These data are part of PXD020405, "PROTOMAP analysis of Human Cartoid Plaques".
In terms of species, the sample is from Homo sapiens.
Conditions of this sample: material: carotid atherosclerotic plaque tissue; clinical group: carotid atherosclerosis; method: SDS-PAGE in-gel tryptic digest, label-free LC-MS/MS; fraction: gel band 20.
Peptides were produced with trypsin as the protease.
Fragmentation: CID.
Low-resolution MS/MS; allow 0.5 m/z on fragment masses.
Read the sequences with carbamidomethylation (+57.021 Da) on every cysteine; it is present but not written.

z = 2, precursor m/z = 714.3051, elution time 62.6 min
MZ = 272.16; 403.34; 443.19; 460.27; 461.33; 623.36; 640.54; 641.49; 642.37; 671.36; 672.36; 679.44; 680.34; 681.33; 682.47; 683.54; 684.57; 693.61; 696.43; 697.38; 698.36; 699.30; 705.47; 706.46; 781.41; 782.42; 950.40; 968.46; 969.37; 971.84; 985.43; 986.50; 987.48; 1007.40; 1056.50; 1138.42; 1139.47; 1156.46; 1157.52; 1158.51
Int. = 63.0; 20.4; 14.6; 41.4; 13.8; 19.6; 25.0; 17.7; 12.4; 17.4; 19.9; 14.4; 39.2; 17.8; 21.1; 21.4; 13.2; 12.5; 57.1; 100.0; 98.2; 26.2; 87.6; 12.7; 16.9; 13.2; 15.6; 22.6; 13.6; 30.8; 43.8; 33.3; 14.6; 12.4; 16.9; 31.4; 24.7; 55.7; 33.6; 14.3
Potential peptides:
- [+27.9949]-GASQAGM[+15.9949]TGYGMPR - 0.75
- GAS[+27.9949]QAGM[+15.9949]TGYGMPR - 0.10
- something else - 0.15
Positional isomers that this scan does not fully resolve.
Precursor neutral mass: 1426.596 Da
What each peak is (top candidate):
y2 272.16
y3 403.34
b5 443.19
y4 460.27
y4 isotope 461.33
y5 623.36
y6 680.34
y6 isotope 681.33
parent-H2O 2+ 705.47
y7 781.41
b10-H2O 950.40
b10 or y9-NH3 968.46
y9 985.43
y9 isotope 986.50
b11-H2O 1007.40
y10 1056.50
b12-H2O 1138.42
b12 1156.46
b12 isotope 1157.52